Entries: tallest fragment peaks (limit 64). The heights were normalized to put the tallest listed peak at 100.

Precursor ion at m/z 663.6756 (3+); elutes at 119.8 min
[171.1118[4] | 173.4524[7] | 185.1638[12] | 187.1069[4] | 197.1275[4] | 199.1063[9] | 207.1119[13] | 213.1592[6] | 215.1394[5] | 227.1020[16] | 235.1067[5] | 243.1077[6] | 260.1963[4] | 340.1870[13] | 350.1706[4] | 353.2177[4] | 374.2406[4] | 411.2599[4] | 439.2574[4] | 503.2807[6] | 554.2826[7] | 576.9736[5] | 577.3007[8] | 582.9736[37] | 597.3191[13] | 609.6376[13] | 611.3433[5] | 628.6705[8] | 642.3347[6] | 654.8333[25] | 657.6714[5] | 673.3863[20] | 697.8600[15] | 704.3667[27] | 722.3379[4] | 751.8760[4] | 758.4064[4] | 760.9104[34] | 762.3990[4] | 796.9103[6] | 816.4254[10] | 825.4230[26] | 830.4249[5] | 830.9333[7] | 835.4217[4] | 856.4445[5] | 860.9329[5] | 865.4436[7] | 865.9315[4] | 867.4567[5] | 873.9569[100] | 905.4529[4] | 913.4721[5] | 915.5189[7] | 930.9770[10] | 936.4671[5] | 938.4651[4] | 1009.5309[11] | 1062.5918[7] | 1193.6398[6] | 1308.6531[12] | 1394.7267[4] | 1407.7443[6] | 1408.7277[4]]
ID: GANPELVDMFNKGLENIK
Confidence: near certain
Formula: C87H141N23O28S
Matched intensity: 68%
Cleavages seen: 13 of 17
Neutral mass: 1988.005 Da
Matched peaks: y15(2+) 873.9569; y15(3+) 582.9736; y13(2+) 760.9104; y12(2+) 704.3667; y14(2+) 825.4230; y11(2+) 654.8333; y6 673.3863; int PE 227.1020; y10(2+) 597.3191; int PEL 340.1870; y11 1308.6531; int LV-28 185.1638; y16(2+) 930.9770; y14-18(2+) 816.4254; int PE-28 199.1063; y9 1062.5918; y8 915.5189; y15-17(2+) 865.4436; int PELVD 554.2826; y10 1193.6398; b3 243.1077; y4 503.2807; int LV 213.1592; parent-18(3+) 657.6714; y3 374.2406; int PELV 439.2574; y2 260.1963; int GL 171.1118

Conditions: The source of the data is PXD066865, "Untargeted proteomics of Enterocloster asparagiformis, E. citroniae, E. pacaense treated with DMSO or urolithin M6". Recorded for this sample: material: cell lysate; treatment: vehicle (DMSO); time: 4 h. Protease: trypsin. The mass spectrometer was Orbitrap Fusion.